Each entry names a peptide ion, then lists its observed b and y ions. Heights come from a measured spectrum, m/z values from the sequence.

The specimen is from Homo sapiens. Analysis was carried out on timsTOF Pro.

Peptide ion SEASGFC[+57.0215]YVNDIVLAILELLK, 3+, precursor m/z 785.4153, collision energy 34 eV
288.119 / 34 <b3>
373.281 / 24 <y3>
375.151 / 77 <b4>
400.268 / 34 <y7++>
456.810 / 54 <y8++>
502.324 / 30 <y4>
506.344 / 28 <y9++>
579.241 / 39 <b6>
615.408 / 35 <y5>
728.492 / 47 <y6>
739.272 / 44 <b7>
799.529 / 100 <y7>
888.502 / 53 <y15++>
902.335 / 30 <b8>
912.613 / 49 <y8>
1001.403 / 17 <b9>
1011.681 / 24 <y9>
1034.063 / 9 <y18++>
1115.446 / 16 <b10>
1124.765 / 23 <y10>
1230.473 / 13 <b11>
1239.792 / 17 <y11>
1343.557 / 25 <b12>
1353.835 / 29 <y12>
1442.626 / 28 <b13>

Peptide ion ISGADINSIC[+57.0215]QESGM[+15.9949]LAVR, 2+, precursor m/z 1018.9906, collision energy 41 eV
274.187 / 73 <y2>
329.182 / 77 <b4>
345.224 / 50 <y3>
444.209 / 60 <b5>
557.293 / 50 <b6>
605.344 / 19 <y5>
662.365 / 68 <y6>
671.336 / 55 <b7>
749.397 / 100 <y7>
758.368 / 52 <b8>
871.452 / 29 <b9>
878.440 / 57 <y8>
1006.499 / 51 <y9>
1031.483 / 49 <b10>
1159.541 / 18 <b11>
1166.529 / 33 <y10>
1279.613 / 6 <y11>
1366.645 / 16 <y12>
1579.673 / 60 <b15>

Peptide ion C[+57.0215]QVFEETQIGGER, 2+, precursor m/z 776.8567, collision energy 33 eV
289.096 / 82 <b2>
304.162 / 28 <y2>
361.183 / 26 <y3>
388.165 / 86 <b3>
418.204 / 69 <y4>
531.289 / 38 <y5>
535.233 / 48 <b4>
659.347 / 39 <y6>
664.276 / 49 <b5>
760.395 / 100 <y7>
793.319 / 48 <b6>
889.437 / 48 <y8>
894.366 / 21 <b7>
1018.480 / 35 <y9>
1022.425 / 16 <b8>
1135.509 / 14 <b9>
1165.548 / 80 <y10>
1192.530 / 16 <b10>
1264.617 / 24 <y11>
1378.594 / 15 <b12>

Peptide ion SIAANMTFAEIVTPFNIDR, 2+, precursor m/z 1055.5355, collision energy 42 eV
457.241 / 29 <b5>
588.281 / 51 <b6>
664.341 / 71 <y5>
689.329 / 75 <b7>
761.394 / 18 <y6>
836.397 / 47 <b8>
862.442 / 42 <y7>
907.434 / 78 <b9>
961.510 / 70 <y8>
1036.477 / 57 <b10>
1074.594 / 6 <y9>
1203.637 / 49 <y10>
1248.629 / 43 <b12>
1274.674 / 100 <y11>
1421.742 / 40 <y12>

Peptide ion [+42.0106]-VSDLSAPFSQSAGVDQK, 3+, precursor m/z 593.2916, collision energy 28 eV
344.145 / 78 <b3>
460.228 / 80 <y9++>
544.261 / 82 <b5>
582.288 / 48 <y11++>
615.298 / 97 <b6>
717.865 / 100 <y14++>
919.448 / 47 <y9>

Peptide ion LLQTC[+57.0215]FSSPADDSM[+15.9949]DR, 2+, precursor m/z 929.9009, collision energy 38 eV
355.234 / 100 <b3>
456.282 / 54 <b4>
524.213 / 60 <y4>
616.312 / 60 <b5>
639.240 / 57 <y5>
754.267 / 33 <y6>
763.381 / 36 <b6>
850.413 / 48 <b7>
922.357 / 40 <y8>
937.445 / 43 <b8>
1009.389 / 48 <y9>
1096.421 / 89 <y10>
1243.490 / 36 <y11>
1403.520 / 7 <y12>
1504.568 / 36 <y13>
1632.626 / 46 <y14>

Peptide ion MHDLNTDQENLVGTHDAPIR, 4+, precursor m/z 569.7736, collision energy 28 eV
269.107 / 18 <b2>
354.693 / 30 <y6++>
356.658 / 29 <b6++>
384.134 / 42 <b3>
385.256 / 36 <y3>
405.217 / 29 <y7++>
414.171 / 32 <b7++>
433.728 / 35 <y8++>
456.293 / 21 <y4>
483.262 / 100 <y9++>
497.218 / 27 <b4>
539.804 / 27 <y10++>
571.320 / 15 <y5>
596.825 / 69 <y11++>
611.261 / 42 <b5>
661.347 / 39 <y12++>
708.379 / 32 <y6>
712.308 / 36 <b6>
725.376 / 23 <y13++>
809.426 / 36 <y7>
827.335 / 28 <b7>
866.448 / 46 <y8>
955.394 / 16 <b8>
965.516 / 13 <y9>
1084.436 / 26 <b9>